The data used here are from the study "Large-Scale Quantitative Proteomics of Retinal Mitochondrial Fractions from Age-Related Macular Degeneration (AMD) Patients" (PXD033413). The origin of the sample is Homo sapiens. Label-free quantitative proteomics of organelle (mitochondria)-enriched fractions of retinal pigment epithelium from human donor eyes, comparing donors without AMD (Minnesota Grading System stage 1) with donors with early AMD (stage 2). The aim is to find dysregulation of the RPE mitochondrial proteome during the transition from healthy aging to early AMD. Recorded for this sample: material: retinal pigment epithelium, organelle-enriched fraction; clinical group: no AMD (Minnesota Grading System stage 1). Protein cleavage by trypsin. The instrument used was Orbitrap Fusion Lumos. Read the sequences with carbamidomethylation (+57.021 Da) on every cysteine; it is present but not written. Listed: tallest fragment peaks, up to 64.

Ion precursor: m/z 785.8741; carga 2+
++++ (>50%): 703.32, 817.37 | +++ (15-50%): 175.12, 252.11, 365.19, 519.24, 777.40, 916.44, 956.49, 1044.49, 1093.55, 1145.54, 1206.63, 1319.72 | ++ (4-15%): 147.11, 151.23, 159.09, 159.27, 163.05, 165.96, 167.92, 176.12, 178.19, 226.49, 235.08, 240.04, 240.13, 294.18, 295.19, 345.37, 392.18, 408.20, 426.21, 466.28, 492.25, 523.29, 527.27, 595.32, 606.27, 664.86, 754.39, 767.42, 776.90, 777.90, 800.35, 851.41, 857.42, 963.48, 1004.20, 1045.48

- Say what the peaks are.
  175.12 y1 +R
519.24 y4 +PSC
606.27 y5 +S
703.32 y6 +P
817.37 y7 +N
916.44 y8 +V
1044.49 y9 +Q
1145.54 y10 +T
240.13 b2 +(-17.03)-QK
426.21 b3 +W
527.27 b4 +T
754.39 b6 +QV
800.35 y7-17
408.20 b3-18
851.41 b7-17
159.09 imm. W

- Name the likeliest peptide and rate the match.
  (-17.03)-QKWTQVNPSPSCR
Confidence: 99%

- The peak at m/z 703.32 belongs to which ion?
  m/z: 703.32 | Ion: y6 | Description: the last 6 residues (PSPSCR), charge 1+